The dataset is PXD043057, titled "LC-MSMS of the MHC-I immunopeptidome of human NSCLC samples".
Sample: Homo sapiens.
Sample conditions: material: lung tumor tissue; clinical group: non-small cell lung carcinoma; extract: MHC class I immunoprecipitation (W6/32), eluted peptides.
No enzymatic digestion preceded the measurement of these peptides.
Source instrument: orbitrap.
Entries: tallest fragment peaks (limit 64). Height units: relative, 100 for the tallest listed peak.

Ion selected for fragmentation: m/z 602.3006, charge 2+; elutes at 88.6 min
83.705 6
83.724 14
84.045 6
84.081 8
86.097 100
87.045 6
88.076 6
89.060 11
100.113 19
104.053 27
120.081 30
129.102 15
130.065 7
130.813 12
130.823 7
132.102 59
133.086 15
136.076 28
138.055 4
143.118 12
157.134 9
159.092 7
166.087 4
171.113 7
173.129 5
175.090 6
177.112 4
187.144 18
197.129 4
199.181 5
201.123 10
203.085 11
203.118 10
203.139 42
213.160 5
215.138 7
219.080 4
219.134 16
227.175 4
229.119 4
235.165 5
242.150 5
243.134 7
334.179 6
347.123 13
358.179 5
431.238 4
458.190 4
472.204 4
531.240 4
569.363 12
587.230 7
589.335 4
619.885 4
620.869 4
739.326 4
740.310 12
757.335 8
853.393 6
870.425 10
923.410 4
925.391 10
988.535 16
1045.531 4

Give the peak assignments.
84.045 E-H2O immonium | 86.097 L/I immonium | 104.053 M immonium | 132.102 y1+ | 143.118 a2+ | 171.113 b2+ | 203.139 y2+ | 334.179 y3+ | 458.190 int(LDND) | 472.204 int(NDEI) | 739.326 b7-H2O+ | 740.310 b7-NH3+ | 757.335 b7+ | 853.393 b8-NH3+ | 870.425 b8+

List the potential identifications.
GLLDNDEIMAL (very high, 99%)

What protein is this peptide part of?
Uncharacterized protein C3orf38 (C3orf38, Q5JPI3), residues 19 to 29.

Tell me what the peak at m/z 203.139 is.
Peak m/z 203.139 -> y2+: the last 2 residues (AL), charge 1+.

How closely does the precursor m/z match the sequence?
With a calculated m/z of 602.2999, the error comes to +1.1 ppm.

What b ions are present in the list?
b2, b7 and b8.